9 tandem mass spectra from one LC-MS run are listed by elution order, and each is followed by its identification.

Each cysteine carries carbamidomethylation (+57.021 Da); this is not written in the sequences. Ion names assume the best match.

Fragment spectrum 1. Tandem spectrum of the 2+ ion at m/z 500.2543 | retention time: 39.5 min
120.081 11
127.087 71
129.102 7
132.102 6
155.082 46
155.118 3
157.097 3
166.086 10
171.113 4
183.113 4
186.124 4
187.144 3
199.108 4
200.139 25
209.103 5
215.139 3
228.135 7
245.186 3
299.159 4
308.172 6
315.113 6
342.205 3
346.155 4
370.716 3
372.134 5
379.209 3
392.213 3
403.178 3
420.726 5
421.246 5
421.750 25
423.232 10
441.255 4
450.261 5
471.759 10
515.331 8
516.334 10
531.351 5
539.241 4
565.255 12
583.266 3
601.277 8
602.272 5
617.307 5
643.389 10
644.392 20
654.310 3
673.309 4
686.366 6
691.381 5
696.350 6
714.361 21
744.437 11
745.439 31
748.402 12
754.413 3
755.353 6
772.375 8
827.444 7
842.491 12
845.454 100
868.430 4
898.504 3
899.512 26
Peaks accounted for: 120.08 = F immonium, 166.09 = y1, 200.14 = a2, 228.14 = b2, 602.27 = y6, 673.31 = y7, 755.35 = y8-NH3, 772.38 = y8, 868.43 = y9-NH3
ID: NLVAHANGGF
Est. probability: 90%
Likely also present: GPPGCGKTLL/2 at m/z 500.27, with 132.10 = y1, 155.08 = b2, 245.19 = y2, 531.35 = y5, 691.38 = y6, 748.40 = y7, 845.45 = y8

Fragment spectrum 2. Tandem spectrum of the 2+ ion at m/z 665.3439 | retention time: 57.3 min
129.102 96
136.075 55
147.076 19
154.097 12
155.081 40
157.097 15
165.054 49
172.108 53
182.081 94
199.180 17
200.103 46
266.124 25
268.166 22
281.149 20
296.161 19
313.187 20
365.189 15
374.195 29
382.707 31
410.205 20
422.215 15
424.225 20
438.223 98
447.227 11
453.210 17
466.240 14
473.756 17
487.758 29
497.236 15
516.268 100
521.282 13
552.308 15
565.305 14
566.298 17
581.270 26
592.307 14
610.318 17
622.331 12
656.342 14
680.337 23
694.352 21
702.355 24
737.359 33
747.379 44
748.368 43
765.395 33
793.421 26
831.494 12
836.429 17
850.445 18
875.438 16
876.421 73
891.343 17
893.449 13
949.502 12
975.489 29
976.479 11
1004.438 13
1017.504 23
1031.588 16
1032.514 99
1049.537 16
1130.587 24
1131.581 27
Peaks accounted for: 129.10 = VG-CO internal, 136.08 = Y immonium, 157.10 = VG internal, 172.11 = a2, 182.08 = y1, 200.10 = b2, 266.12 = HQ internal, 281.15 = y2, 296.16 = b3-NH3, 313.19 = b3, 374.20 = b7-H2O++, 410.21 = b4-H2O, 422.22 = HQVG internal, 438.22 = b8-H2O++, 447.23 = b8++, 453.21 = DSIH internal, 466.24 = SIHQ internal, 487.76 = b9-H2O++, 497.24 = b5-H2O, 516.27 = b10-H2O++, 565.31 = y5, 566.30 = b11-NH3++, 592.31 = y11-H2O++, 610.32 = b6-H2O, 656.34 = prec-H2O++, 702.36 = y6, 747.38 = b7-H2O, 748.37 = b7-NH3, 765.40 = b7, 875.44 = b8-H2O, 876.42 = b8-NH3, 893.45 = b8, 975.49 = b9-NH3, 1017.50 = y9, 1032.51 = b10-NH3, 1049.54 = b10, 1130.59 = y10, 1131.58 = b11-NH3
ID: QAIDSIHQVGVY
Est. probability: 99%

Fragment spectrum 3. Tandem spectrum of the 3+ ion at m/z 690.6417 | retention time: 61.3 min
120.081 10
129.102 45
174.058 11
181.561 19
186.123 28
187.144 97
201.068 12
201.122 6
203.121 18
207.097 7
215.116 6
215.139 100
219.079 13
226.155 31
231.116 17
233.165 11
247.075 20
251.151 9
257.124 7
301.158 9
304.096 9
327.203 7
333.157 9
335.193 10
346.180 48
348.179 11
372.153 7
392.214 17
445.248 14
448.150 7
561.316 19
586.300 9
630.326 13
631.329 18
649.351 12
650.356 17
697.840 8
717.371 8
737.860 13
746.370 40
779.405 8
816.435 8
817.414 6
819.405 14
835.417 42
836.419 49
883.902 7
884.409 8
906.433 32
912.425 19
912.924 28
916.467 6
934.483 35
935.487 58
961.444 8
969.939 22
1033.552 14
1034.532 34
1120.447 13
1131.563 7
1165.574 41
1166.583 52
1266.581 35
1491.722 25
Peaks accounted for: 219.08 = a2, 247.08 = b2, 304.10 = b3, 327.20 = PKT internal, 448.15 = b5, 561.32 = y4, 586.30 = PKTMQ internal, 697.84 = y11++, 737.86 = y12-NH3++, 746.37 = y12++, 819.41 = y6, 906.43 = y7, 912.43 = y16++, 912.92 = y16++ isotope, 969.94 = y17++, 1266.58 = y10, 1491.72 = y12
ID: MDGSGMPKTMQSEETRVW
Est. probability: 99%

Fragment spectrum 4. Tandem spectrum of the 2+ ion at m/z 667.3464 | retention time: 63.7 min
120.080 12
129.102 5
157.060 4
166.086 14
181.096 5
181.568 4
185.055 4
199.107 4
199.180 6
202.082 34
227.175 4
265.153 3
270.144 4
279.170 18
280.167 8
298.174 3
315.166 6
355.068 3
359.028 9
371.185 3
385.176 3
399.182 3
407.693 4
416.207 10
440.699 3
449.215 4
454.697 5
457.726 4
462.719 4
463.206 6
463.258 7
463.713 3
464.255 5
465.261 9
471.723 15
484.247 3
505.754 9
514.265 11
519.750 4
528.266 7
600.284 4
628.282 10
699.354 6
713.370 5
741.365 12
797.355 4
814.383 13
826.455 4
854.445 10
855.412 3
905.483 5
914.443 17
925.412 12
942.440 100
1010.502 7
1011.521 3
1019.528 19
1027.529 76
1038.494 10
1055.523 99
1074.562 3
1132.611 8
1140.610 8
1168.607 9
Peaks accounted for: 120.08 = F immonium, 166.09 = y1, 185.06 = b2-NH3, 199.18 = II-CO internal, 202.08 = b2, 227.18 = II internal, 279.17 = y2, 315.17 = b3, 399.18 = b7-NH3++, 407.69 = b7++, 462.72 = b8-H2O++, 463.21 = b8-NH3++, 471.72 = b8++, 519.75 = b9-NH3++, 528.27 = b9++, 699.35 = b6, 797.36 = b7-NH3, 814.38 = b7, 905.48 = y7, 914.44 = a8, 925.41 = b8-NH3, 942.44 = b8, 1019.53 = y8, 1027.53 = a9, 1038.49 = b9-NH3, 1055.52 = b9, 1132.61 = y9, 1140.61 = a10, 1168.61 = b10
ID: SNINNRDQIIF
Est. probability: 99%

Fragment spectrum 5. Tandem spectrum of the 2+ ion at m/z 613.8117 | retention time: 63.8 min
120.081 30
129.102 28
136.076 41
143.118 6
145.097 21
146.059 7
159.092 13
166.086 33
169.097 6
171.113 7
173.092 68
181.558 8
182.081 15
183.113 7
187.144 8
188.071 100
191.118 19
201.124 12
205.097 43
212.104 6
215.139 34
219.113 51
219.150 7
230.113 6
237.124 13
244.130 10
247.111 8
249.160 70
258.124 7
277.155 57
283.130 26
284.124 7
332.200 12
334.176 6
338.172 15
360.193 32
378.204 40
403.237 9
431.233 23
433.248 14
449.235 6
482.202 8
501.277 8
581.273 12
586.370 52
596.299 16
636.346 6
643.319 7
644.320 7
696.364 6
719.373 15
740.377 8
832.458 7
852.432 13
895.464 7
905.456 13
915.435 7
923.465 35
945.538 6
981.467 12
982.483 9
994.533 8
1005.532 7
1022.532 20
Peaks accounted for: 159.09 = W immonium, 205.10 = y1, 212.10 = b3-H2O, 230.11 = b3, 360.19 = b8-H2O++, 636.35 = b7, 719.37 = b8-H2O, 852.43 = b9, 895.46 = a10, 905.46 = b10-H2O, 923.47 = b10, 994.53 = a11, 1022.53 = b11
ID: AGTLVGHTDAVW
Est. probability: 90%

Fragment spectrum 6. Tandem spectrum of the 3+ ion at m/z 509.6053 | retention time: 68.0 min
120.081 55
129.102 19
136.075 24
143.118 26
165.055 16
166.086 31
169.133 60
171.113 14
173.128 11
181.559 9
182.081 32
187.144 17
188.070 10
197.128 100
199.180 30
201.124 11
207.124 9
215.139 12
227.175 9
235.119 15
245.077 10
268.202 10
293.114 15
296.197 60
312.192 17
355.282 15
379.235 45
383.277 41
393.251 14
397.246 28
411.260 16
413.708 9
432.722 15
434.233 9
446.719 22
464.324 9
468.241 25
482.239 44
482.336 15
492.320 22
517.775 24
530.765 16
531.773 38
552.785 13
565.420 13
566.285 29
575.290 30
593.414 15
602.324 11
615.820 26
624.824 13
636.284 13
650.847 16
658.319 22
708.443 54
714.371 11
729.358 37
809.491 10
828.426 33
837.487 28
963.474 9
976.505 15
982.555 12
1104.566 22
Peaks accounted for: 120.08 = F immonium, 143.12 = a2, 166.09 = y1, 171.11 = b2, 531.77 = b10++, 615.82 = b12-H2O++, 624.82 = b12++, 658.32 = b6, 714.37 = y13++, 828.43 = b8
ID: VAESRDVAPHVSLF
Est. probability: 95%

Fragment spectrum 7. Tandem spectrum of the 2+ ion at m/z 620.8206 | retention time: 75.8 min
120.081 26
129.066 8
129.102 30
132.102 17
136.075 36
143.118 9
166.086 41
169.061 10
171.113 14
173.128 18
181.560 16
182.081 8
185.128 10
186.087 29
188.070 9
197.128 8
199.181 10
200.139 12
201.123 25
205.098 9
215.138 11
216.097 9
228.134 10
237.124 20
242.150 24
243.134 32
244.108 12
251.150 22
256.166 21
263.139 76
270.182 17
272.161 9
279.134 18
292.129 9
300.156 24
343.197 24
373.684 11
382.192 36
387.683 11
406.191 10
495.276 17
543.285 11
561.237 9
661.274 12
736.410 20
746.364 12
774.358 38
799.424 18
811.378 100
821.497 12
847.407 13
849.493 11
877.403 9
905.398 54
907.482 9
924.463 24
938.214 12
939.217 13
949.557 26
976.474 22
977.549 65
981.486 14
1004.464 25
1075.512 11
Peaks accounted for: 132.10 = y1, 242.15 = y2-H2O, 243.13 = y2-NH3, 251.15 = b2, 300.16 = y3-NH3, 382.19 = b3, 406.19 = b7++, 495.28 = b4, 746.36 = y7, 811.38 = b7, 924.46 = b8, 981.49 = b9
ID: LHMISNDIGQL
Est. probability: 99%

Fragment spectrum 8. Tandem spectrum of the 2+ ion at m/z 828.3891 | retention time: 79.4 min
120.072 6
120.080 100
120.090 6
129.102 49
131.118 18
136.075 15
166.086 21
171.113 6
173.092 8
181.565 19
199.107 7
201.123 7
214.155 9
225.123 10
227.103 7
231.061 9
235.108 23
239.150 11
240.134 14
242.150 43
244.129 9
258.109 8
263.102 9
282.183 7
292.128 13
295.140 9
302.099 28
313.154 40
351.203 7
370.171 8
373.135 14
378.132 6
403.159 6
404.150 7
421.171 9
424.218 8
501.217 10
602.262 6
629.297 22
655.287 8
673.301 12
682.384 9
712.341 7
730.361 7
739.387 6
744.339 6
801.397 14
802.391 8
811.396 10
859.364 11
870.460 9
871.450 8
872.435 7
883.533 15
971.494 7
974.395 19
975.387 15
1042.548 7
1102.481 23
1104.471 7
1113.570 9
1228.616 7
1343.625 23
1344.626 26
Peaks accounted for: 120.08 = F immonium, 166.09 = y1, 214.16 = a2, 225.12 = b2-NH3, 242.15 = b2, 244.13 = TAA internal, 258.11 = AAD internal, 302.10 = ADD internal, 313.15 = y2, 370.17 = PSQG internal, 373.14 = AADD internal, 378.13 = DDF internal, 602.26 = PSQGMT internal, 682.38 = b6, 870.46 = b8, 971.49 = b9, 974.40 = y9, 1042.55 = b10, 1113.57 = b11, 1228.62 = b12, 1343.63 = b13, 1344.63 = b13 isotope
ID: LQKPSQGMTAADDFF
Est. probability: 99%

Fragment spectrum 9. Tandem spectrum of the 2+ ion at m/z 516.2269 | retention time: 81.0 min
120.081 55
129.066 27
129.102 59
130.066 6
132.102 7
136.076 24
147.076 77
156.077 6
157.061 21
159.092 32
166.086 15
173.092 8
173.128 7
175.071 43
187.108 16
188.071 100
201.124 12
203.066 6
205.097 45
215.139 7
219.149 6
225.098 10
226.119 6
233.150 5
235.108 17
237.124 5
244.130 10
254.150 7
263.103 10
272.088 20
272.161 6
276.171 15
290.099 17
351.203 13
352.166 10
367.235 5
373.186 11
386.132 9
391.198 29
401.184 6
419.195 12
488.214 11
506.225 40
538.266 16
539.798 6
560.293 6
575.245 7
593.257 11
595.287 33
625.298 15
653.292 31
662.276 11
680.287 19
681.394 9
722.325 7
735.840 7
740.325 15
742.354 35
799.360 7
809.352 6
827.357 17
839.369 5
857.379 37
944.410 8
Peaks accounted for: 120.08 = F immonium, 147.08 = a2, 157.06 = b2-H2O, 159.09 = W immonium, 175.07 = b2, 203.07 = SD internal, 205.10 = y1, 235.11 = DF-CO internal, 244.13 = KD internal, 263.10 = DF internal, 272.09 = b3-H2O, 276.17 = FK internal, 290.10 = b3, 352.17 = y2, 391.20 = DFK internal, 506.23 = DFKD internal, 538.27 = FKDF internal, 595.29 = y4, 662.28 = b6-H2O, 680.29 = b6, 742.35 = y5, 799.36 = a7, 809.35 = b7-H2O, 827.36 = b7, 839.37 = y6-H2O, 857.38 = y6, 944.41 = y7
ID: SSDFKDFW
Est. probability: 99%

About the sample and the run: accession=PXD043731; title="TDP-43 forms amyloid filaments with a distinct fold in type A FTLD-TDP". The sample was obtained from Homo sapiens. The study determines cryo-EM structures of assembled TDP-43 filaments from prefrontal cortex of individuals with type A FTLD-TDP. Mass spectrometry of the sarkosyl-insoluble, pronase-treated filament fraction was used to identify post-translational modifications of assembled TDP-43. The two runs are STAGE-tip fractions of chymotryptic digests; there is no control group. The protease here was chymotrypsin. Data were collected with HCD fragmentation on Orbitrap Eclipse.